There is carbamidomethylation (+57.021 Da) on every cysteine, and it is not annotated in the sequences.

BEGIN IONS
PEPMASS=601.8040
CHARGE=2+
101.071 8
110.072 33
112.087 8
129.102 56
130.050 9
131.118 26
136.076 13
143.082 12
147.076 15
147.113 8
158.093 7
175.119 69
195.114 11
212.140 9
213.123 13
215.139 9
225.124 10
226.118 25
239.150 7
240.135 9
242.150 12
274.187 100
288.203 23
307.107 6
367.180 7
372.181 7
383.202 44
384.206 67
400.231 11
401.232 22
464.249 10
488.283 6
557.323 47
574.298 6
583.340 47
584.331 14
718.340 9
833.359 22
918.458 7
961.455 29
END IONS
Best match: LQKDDDVDVR (99%)
PTMs: none
Precursor error: -0.4 ppm
Explained intensity: 33%
Cleavages seen: 6 of 9
Protein: Protein phosphatase PP2A regulatory subunit A (NCU00488, A7UVV2)
Organism: Neurospora crassa
Neutral mass: 1201.593 Da
Fragment assignments: 101.071 [Q immonium]; 112.087 [R-NH3 immonium]; 158.093 [y1-NH3+]; 175.119 [y1+]; 225.124 [b2-NH3+]; 242.150 [b2+]; 274.187 [y2+]; 488.283 [y4+]; 718.340 [y6+]; 833.359 [y7+]; 961.455 [y8+]

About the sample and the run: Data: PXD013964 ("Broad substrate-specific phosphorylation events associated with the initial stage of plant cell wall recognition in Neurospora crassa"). Organism(s): Neurospora crassa. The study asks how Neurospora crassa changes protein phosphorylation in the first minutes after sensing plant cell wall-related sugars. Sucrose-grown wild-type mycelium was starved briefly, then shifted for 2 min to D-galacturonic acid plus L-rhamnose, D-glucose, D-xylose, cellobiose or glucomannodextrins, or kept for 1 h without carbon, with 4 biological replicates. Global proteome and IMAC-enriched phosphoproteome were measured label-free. Experimental condition: strain: FGSC 2489; genotype: wild type; medium: Vogel's salts, pre-grown on 2% sucrose; treatment: glucomannodextrins; dose: 2 mM; time: 2 minute. Protein digestion was performed with trypsin. Instrument used: Q Exactive.